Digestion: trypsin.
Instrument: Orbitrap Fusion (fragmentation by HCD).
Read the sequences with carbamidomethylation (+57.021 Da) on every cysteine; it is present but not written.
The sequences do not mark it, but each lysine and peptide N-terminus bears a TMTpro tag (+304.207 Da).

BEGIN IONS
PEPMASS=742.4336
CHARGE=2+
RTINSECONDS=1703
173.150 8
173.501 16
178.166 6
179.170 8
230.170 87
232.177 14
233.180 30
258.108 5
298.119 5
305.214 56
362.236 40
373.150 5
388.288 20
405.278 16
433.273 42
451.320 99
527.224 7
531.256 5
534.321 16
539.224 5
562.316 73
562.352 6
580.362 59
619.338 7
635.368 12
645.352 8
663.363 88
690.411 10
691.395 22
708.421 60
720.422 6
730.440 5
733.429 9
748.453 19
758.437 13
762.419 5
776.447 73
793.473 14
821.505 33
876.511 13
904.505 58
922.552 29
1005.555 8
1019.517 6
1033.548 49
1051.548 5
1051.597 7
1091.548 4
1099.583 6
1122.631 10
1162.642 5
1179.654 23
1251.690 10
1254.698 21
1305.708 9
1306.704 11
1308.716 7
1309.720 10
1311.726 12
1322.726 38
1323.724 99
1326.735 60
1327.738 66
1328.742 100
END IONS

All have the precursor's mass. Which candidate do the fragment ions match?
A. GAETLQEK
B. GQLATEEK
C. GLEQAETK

A, i.e. GAETLQEK. Looking at matched b and y ions, we get 14 for A, 6 for B and 4 for C.

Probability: 99%
Peak identities:
| m/z | ion |
|---|---|
| 451.320 | y1 |
| 580.362 | y2 |
| 708.421 | y3 |
| 821.505 | y4 |
| 922.552 | y5 |
| 1051.597 | y6 |
| 1122.631 | y7 |
| 362.236 | b1 |
| 433.273 | b2 |
| 562.316 | b3 |
| 663.363 | b4 |
| 776.447 | b5 |
| 904.505 | b6 |
| 1033.548 | b7 |
| 562.352 | y2-H2O |
| 690.411 | y3-H2O |
| 691.395 | y3-NH3 |
| 645.352 | b4-H2O |
| 758.437 | b5-H2O |
| 405.278 | a2 |
| 534.321 | a3 |
| 635.368 | a4 |
| 748.453 | a5 |
| 876.511 | a6 |
| 1005.555 | a7 |
| 733.429 | parent-H2O++ |
| 258.108 | int. QE |
| 305.214 | cleaved tag |